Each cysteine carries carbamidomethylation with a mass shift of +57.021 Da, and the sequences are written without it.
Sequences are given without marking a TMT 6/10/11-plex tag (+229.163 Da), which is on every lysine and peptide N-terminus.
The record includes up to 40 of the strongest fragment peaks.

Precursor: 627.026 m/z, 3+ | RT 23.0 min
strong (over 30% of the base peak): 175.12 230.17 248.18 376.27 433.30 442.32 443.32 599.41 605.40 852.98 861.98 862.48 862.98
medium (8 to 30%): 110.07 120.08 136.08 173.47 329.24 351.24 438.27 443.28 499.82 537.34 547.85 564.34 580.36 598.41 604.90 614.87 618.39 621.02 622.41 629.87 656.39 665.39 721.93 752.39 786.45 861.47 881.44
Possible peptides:
- KGGPSLETTLFDR (confidence 0.99)
Calculated mass: 1878.0617 Da
Matched intensity: 30%
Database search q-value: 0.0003
From protein: DNA helicase (CTHT_0067000, G0SGN6)
Location: 639-651
Species: Chaetomium thermophilum
Neutral mass: 1878.056 Da
Order taken from the database: K1-G3, P4-S5, F11-D12
Ion assignments:
m/z 175.12: y1
m/z 230.17: whole tag
m/z 852.98: b12++
m/z 665.39: b9++
m/z 120.08: imm F
m/z 564.34: b7++
m/z 656.39: b9-H2O++
m/z 614.87: b8++
m/z 621.02: p-H2O+++
m/z 443.28: b5++
m/z 752.39: y6
m/z 721.93: b10++
m/z 351.24: b3++
m/z 881.44: y7
m/z 499.82: b6++

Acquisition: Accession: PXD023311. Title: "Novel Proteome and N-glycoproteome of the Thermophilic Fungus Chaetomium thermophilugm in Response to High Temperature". Sample species: Thermochaetoides thermophila. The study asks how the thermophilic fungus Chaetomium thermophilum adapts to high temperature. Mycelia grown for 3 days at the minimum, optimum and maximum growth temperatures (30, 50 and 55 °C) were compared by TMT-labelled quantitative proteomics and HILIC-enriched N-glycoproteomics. Sample details: strain: CGMCC 3.17990; material: mycelium; medium: CCM medium; time: 3 days growth; temperature: 30, 50 and 55 °C mixed in one TMT set; fraction: 11. The proteins had been digested by trypsin. Acquired on Q Exactive Plus with HCD.